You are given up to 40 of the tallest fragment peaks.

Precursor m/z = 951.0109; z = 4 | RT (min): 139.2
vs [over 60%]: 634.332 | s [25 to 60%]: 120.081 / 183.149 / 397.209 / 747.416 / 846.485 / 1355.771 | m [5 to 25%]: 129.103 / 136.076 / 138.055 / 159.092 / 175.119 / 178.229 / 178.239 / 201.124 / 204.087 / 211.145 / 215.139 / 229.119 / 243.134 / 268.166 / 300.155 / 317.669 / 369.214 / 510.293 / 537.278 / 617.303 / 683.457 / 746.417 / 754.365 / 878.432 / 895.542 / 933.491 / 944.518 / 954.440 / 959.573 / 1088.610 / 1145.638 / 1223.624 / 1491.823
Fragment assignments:
634.332  y6
747.416  y7
397.209  int. PLGE
846.485  y8
1355.771  y13
183.149  int. IP-CO
120.081  imm F
1145.638  y11
268.166  int. APV
211.145  int. IP
175.119  y1
1491.823  b14
510.293  int. PLGEL
959.573  y9
746.417  b14^2
243.134  int. EL
300.155  int. LGE
944.518  b18^2
537.278  y5
1088.610  y10
215.139  int. TI
617.303  y6-NH3
317.669  y6^2
Shortlist:
  KAPVILHTSQSN[Deamidated]TIPLGELEDEAPLGELVLPSGAFR isolated at M+1 - 0.75
  KAPVILHTSQ[Deamidated]SNTIPLGELEDEAPLGELVLPSGAFR isolated at M+1 - 0.15
Source protein: Cartilage intermediate layer protein 2 (CILP2, Q8IUL8) | Position in protein: 557-592 | Protein's organism: Homo sapiens

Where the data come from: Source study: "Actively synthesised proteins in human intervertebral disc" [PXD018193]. organism=Homo sapiens. Recorded for this sample: material: nucleus pulposus; treatment: ex vivo explant culture with heavy arginine and lysine in hypoxia (1% oxygen); time: 7 days; medium: arginine- and lysine-free alpha-MEM with 10% dialysed FBS, Arg6 and Lys4. Protease: trypsin. Precursors were fragmented using HCD; instrument: Orbitrap Fusion Lumos.